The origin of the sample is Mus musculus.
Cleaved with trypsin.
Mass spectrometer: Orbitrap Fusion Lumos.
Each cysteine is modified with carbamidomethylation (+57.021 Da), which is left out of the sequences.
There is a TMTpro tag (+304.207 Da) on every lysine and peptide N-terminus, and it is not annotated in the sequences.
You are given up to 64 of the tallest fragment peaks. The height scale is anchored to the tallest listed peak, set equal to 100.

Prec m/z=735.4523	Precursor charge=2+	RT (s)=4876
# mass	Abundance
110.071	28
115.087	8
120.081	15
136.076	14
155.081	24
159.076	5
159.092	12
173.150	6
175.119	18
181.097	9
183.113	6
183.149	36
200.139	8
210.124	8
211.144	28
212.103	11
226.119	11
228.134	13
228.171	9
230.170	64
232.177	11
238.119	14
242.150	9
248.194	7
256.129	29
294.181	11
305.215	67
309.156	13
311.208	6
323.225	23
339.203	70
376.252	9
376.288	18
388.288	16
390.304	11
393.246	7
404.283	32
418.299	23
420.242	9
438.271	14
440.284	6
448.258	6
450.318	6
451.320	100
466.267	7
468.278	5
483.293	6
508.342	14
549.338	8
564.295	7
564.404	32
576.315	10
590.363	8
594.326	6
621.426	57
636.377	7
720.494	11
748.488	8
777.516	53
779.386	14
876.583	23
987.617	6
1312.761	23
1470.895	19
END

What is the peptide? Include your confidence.
VWTSQLK (probable)

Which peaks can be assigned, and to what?
159.092 → immonium W
305.215 → cleaved tag
376.288 → a1
404.283 → b1
451.320 → y1
564.404 → y2
590.363 → b2

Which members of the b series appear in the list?
b1 and b2.

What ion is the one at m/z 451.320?
The signal at m/z 451.320 is annotated y1: the last residue (K), charge 1+.